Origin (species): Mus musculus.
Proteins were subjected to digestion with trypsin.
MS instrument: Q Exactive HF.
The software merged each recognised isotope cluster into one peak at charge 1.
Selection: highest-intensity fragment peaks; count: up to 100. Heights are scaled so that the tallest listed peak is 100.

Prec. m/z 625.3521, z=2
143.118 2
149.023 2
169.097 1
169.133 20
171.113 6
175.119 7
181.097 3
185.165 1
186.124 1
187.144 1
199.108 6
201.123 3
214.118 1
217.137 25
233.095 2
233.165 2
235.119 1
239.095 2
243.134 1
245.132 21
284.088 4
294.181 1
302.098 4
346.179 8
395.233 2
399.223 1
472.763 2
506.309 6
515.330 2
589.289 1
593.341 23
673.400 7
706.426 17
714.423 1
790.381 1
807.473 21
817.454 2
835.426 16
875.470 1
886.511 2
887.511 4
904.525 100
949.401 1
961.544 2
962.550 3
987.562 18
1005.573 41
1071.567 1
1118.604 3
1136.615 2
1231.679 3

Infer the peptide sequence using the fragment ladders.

A neutral mass of 1248.690 Da follows from the precursor at m/z 625.3521 with charge 2+.

y series, reading in from the C-terminus, initial value water plus a proton (19.018):
y1 175.119: +156.101 = R
y 506.309: +331.190 = a stretch that the mass alone does not identify
y 593.341: +87.032 = S
y 706.426: +113.085 = L/I
y 807.473: +101.047 = T
y 904.525: +97.052 = P
y 1005.573: +101.048 = T
y 1136.615: +131.042 = M
From the end of the y ladder to the whole peptide (MH+): 113.08 = L/I

The b series goes from the N-terminus, and its starting value is a proton (1.007):
b2 245.132: +244.125 = a gap that could be F + P, or L/I + M
b3 346.179: +101.047 = T

Partial sequence: LMTPTLS[331.190]R. L is written for L/I.

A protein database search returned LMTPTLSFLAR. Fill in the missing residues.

- FLA: calculated 331.190, observed 331.190
Total: 1248.690 Da calculated, 1248.690 Da from the precursor.

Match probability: 0.99
Matched peaks: [(904.525, "y(8)"), (1005.573, "y(9)"), (217.137, "a(2)"), (593.341, "y(5)"), (245.132, "b(2)"), (807.473, "y(7)"), (987.562, "y(9)-H2O"), (706.426, "y(6)"), (346.179, "b(3)"), (175.119, "y(1)"), (171.113, "internal TP-CO"), (506.309, "y(4)"), (199.108, "internal TP"), (1118.604, "y(10)-H2O"), (181.097, "internal TP-H2O"), (201.123, "internal LS"), (233.095, "internal MT"), (886.511, "y(8)-H2O"), (1136.615, "y(10)"), (395.233, "y(7)-H2O^2+"), (399.223, "internal PTLS")]